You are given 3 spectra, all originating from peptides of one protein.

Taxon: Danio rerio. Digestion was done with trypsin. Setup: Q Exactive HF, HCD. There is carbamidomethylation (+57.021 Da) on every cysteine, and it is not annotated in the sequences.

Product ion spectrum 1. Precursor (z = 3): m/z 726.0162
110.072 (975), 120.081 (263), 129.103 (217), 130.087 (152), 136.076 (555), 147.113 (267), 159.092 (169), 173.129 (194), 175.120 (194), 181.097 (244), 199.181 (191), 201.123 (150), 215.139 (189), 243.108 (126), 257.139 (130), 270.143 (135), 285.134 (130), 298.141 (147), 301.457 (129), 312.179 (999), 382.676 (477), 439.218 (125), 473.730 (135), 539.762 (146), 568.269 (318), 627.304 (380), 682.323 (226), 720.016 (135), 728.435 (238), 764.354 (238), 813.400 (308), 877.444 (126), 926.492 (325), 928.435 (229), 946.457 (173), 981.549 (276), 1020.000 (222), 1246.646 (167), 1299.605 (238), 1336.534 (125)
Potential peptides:
- HFDQVHLSNGLDWSLDHR	99%
Explained peaks:
- imm. H, 110.072
- imm. F, 120.081
- imm. W, 159.092
- int. LS-CO, 173.129
- y1, 175.120
- int. LS, 201.123
- a2, 257.139
- b2, 285.134
- y2, 312.179
- b6^2, 382.676
- b7^2, 439.218
- b8-H2O^2, 473.730
- b9^2, 539.762
- b10^2, 568.269
- b12^2, 682.323
- p-H2O^3, 720.016
- b6, 764.354
- y6, 813.400
- b7, 877.444
- y7, 928.435
- y16^2, 946.457
- y17^2, 1020.000
- y11, 1299.605

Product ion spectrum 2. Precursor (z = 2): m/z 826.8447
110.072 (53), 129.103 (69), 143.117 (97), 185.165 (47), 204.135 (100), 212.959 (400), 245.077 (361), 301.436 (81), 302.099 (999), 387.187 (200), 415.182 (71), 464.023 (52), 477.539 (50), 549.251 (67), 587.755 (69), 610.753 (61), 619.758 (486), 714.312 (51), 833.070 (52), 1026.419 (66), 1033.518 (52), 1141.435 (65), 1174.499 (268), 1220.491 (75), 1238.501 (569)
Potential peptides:
- DEGIPDGM[Oxidation]CIDTEGK	99%
Explained peaks:
- y1-H2O, 129.103
- y2, 204.135
- b2, 245.077
- b3, 302.099
- a4, 387.187
- b4, 415.182
- y5, 549.251
- y11-CH4SO^2, 587.755
- y11-H2O^2, 610.753
- y11^2, 619.758
- y9, 1026.419
- y11-CH4SO, 1174.499
- y11-H2O, 1220.491
- y11, 1238.501

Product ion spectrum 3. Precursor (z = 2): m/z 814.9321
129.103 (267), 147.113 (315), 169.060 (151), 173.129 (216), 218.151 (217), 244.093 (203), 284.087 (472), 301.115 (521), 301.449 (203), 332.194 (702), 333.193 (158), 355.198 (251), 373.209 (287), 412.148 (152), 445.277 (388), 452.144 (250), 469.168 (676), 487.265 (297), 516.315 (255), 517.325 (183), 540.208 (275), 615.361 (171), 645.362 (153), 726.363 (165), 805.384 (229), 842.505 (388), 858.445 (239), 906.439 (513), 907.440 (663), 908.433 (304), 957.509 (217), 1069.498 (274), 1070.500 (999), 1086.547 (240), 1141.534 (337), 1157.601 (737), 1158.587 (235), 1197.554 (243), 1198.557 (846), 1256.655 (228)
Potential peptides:
- SITAVAEVNEKPNTR	99%
Explained peaks:
- a2, 173.129
- b4-H2O, 355.198
- b4, 373.209
- y4, 487.265
- y5, 615.361
- y7, 858.445
- y8, 957.509
- y9, 1086.547
- y10, 1157.601
- y11, 1256.655
Another precursor seems to contribute: EGDQGAYTCEAINAK, charge 2, m/z 813.86; its peaks: y1 147.113, y2 218.151, y3 332.194, y4 445.277, y5 516.315, y6 645.362, y7 805.384, y8 906.439, y9 1069.498, y11 1197.554

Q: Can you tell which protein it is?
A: Regucalcin (rgn, Q6TLF6).

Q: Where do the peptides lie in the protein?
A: SITAVAEVNEKPNTR (86-100), HFDQVHLSNGLDWSLDHR (142-159), DEGIPDGMCIDTEGK (195-209).

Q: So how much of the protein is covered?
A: Covered: 48 of 295 residues = 16%.